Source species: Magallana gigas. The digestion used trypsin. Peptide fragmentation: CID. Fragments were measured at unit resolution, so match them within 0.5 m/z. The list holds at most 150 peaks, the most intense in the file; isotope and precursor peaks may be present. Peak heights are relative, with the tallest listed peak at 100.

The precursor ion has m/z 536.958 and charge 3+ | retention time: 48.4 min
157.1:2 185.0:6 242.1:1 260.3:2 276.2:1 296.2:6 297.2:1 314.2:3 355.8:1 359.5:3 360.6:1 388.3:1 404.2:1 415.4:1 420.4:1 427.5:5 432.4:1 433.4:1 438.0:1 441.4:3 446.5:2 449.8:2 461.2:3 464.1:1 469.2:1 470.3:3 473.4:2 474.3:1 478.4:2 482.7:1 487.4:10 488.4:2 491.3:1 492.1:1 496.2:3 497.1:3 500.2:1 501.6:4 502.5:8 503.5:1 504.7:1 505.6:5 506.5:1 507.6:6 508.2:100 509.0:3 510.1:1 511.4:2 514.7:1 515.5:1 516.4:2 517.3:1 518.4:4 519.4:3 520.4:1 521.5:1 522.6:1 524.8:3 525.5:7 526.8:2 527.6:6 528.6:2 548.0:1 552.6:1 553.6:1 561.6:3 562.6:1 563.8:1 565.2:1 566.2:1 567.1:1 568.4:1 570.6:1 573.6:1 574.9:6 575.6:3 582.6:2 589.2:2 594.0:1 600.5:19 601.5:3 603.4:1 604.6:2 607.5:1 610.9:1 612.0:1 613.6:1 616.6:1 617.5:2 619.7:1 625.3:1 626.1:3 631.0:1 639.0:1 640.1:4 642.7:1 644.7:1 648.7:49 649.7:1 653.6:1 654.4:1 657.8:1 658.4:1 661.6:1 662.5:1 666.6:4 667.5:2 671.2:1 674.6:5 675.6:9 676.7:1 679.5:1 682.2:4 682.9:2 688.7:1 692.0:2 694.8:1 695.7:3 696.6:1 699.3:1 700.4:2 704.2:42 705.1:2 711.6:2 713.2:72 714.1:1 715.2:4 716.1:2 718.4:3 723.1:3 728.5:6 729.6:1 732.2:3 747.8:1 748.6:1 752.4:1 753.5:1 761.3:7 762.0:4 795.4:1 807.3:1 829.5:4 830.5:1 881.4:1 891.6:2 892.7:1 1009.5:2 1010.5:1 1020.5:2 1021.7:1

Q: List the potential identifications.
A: SPEFKEYQLQVIK 99%

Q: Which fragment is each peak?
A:
185.0,b2
296.2,b3-H2O
314.2,b3
441.4,b7++
446.5,y7++
461.2,b4
487.4,y4
488.4,y4 13C
508.2,y12+++
574.9,y9++
589.2,b5
600.5,y5
601.5,y5 13C
648.7,y10++
675.6,b11++
704.2,y11-H2O++
713.2,y11++
718.4,b6
728.5,y6
729.6,y6 13C

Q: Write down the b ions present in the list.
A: b2, b3, b4, b5, b6, b7 and b11.